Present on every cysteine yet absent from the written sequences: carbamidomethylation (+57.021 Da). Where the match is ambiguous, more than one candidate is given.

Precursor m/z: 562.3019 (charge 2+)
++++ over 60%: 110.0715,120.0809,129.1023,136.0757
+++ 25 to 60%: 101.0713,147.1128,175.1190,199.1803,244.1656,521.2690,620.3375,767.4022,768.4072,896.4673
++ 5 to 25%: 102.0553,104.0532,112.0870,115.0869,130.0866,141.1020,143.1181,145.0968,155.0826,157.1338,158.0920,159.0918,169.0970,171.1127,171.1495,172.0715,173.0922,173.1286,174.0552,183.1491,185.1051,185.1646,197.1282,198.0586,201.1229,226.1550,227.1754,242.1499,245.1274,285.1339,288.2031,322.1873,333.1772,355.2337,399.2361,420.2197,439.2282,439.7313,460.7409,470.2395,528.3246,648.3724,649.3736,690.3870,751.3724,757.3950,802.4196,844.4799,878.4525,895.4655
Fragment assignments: 147.1128 y1 | 244.1656 y2 | 802.4196 y6 | 470.2395 y7++ | 322.1873 b3 | 129.1023 y1-H2O | 130.0866 y1-NH3 | 226.1550 y2-H2O | 157.1338 a2 | 110.0715 imm(H) | 120.0809 imm(F) | 136.0757 imm(Y)
First choice: ALHFYTFPK, 99%
Theoretical neutral mass: 1122.5862 Da; Error: +2.7 ppm; Protein's organism: Homo sapiens

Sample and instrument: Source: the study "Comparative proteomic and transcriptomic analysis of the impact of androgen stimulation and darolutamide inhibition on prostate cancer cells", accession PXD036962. Species sampled: Homo sapiens. Conditions of this sample: strain: VCaP; material: prostate cancer cell line. Peptides were produced with trypsin as the protease. The instrument was Q Exactive Plus, and the fragmentation method was HCD.